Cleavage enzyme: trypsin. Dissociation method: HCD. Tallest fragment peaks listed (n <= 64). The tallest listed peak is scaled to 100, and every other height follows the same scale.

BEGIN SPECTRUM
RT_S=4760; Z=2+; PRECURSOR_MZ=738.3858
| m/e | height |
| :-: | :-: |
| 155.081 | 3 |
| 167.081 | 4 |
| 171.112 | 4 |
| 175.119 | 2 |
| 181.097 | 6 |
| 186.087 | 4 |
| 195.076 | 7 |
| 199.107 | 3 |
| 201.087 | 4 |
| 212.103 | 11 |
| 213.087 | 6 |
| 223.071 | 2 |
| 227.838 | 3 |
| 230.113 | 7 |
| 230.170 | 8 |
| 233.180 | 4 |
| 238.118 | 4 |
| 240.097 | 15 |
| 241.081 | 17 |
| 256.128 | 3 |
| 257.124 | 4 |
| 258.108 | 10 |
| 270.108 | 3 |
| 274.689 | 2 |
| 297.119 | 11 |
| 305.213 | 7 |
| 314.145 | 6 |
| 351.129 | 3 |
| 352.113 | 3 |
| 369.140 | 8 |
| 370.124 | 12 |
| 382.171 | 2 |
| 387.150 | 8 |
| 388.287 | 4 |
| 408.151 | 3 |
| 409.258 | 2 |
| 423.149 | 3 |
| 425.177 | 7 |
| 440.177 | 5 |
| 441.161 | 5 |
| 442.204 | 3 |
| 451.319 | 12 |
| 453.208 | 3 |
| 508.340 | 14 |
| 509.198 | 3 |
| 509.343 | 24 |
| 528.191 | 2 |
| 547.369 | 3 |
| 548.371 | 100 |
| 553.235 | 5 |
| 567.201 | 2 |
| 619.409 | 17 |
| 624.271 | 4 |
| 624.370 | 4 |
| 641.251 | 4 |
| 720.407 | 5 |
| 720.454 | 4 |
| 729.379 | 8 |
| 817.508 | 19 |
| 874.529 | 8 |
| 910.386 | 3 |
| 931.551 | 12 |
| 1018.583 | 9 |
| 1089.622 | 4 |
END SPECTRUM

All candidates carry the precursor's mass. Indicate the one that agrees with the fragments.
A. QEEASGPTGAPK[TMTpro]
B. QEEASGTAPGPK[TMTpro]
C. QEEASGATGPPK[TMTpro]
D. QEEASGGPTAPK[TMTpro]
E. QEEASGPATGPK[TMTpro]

The answer is D. Match counts for b and y ions: 9 for A, 8 for B, 8 for C, 11 for D and 8 for E.

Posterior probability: 99%
Fragment assignments:
internal GP	155.081
internal PT-CO	171.112
internal PT-H2O	181.097
internal PT	199.107
internal EA	201.087
internal GGP	212.103
a2	230.113
internal GPT-H2O	238.118
b2-H2O	240.097
b2-NH3	241.081
internal GPT	256.128
b2	258.108
tag ion	305.213
b3-H2O	369.140
b3-NH3	370.124
b3	387.150
b4-H2O	440.177
b4-NH3	441.161
y1	451.319
b5-NH3	528.191
y2	548.371
y3	619.409
b7-H2O	641.251
y4	720.454
p-H2O²⁺	729.379
y5	817.508
y6	874.529
b10-H2O	910.386
y7	931.551
y8	1018.583
y9	1089.622